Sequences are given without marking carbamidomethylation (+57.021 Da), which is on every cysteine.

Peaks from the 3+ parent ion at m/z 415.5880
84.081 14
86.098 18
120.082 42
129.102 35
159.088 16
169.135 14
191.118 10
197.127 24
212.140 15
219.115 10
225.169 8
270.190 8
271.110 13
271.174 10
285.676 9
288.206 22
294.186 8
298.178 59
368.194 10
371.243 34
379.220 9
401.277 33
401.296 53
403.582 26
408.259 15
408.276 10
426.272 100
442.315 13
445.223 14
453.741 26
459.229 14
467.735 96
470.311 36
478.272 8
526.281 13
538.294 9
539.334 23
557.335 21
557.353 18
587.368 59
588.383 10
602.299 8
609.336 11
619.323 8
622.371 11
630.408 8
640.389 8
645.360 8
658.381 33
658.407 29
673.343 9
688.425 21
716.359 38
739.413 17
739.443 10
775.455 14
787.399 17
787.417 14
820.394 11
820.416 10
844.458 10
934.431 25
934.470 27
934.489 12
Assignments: {"y4": 587.368, "b4": 470.311, "b3": 371.243, "b6": 658.381, "b5-H2O": 539.334, "y2": 288.206, "y5": 688.425, "b5": 557.335, "L/I immonium": 86.098, "y6": 775.455, "a4": 442.315, "y2-NH3": 271.174, "b7": 844.458, "y4-NH3²⁺": 285.676, "y6-H2O²⁺": 379.220, "b6-H2O": 640.389, "b2": 270.190, "y4²⁺": 294.186}
Peptide call: RLTVSTWLLR
Confidence: almost certain
Lower-ranked matches: n/a
Formula: C57H97N17O14
Error: +1.7 ppm
Share of listed intensity explained: 26%
Bond coverage: 7 of 9
Taxon: Homo sapiens
Residues the ladder does not order: R1-L2, L9-R10

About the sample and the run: Sample species: Homo sapiens. Deep one-shot shotgun proteome profiling of an adult human dermal fibroblast cell line using a two-meter monolithic silica C18 capillary column without prefractionation. Triplicate measurements were merged to build a customised protein database for a project on iPS cells. enzyme=trypsin. The mass spectrometer was TripleTOF 5600.